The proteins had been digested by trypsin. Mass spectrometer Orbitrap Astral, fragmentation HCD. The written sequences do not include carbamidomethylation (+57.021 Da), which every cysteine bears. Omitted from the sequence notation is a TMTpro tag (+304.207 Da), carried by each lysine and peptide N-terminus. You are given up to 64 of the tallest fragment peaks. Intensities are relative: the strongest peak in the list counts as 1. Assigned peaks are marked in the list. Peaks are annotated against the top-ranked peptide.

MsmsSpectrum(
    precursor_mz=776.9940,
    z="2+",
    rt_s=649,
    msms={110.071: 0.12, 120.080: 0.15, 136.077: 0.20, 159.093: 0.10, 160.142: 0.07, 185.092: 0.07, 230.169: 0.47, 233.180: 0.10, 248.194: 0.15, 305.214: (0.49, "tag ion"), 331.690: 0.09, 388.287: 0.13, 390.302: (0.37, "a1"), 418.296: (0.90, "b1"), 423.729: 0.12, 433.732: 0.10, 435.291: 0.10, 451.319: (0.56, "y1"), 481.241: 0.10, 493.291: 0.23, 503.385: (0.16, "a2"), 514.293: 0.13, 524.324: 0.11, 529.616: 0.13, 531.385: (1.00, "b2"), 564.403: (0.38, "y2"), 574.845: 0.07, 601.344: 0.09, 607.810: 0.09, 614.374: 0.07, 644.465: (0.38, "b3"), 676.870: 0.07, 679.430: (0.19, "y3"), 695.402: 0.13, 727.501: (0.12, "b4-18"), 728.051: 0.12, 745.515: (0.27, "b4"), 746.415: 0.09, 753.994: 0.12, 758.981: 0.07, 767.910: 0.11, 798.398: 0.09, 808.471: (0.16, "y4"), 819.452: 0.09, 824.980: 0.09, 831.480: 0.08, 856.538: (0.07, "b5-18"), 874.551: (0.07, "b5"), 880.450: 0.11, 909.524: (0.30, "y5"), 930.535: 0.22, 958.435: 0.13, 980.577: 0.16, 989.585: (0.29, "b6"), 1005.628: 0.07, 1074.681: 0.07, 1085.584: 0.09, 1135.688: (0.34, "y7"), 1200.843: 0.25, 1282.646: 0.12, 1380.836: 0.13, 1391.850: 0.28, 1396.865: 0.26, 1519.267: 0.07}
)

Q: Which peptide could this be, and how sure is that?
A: LLITEDLK, firm, 99%

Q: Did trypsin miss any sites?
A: No missed cleavages.